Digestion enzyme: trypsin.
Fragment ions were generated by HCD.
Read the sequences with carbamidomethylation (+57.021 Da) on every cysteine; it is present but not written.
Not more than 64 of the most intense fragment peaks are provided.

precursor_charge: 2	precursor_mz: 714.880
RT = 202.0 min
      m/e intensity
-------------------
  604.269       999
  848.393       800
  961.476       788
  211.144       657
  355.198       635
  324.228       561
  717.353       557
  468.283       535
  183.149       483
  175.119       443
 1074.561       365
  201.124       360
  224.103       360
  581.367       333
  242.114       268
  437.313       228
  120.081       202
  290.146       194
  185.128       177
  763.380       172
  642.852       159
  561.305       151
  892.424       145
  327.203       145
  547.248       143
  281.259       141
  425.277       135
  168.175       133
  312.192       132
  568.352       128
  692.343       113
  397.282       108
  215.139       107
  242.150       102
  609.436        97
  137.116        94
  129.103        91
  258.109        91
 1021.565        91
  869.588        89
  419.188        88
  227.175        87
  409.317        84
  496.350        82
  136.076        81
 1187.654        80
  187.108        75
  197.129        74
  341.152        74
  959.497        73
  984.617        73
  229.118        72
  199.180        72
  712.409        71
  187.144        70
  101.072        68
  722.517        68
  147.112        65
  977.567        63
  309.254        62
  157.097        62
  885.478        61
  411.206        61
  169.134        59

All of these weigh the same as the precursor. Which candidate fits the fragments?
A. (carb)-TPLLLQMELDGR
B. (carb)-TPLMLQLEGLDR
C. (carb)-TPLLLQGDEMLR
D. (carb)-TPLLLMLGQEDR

(carb)-TPLLLMLGQEDR, labeled D.

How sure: very high, 99%
Labelled peaks:
y1	175.119
y2	290.146
y3	419.188
y4	547.248
y5	604.269
y6	717.353
y7	848.393
y8	961.476
y9	1074.561
y10	1187.654
y11++	642.852
b2	242.114
b3	355.198
b4	468.283
b5	581.367
b6	712.409
b2-H2O	224.103
a3	327.203
int(PL-CO)	183.149
int(LL-CO)	199.180
int(PL)	211.144
int(LL)	227.175
int(QE)	258.109
int(PLL)	324.228
int(PLLL)	437.313
int(PLLLM)	568.352
imm Q	101.072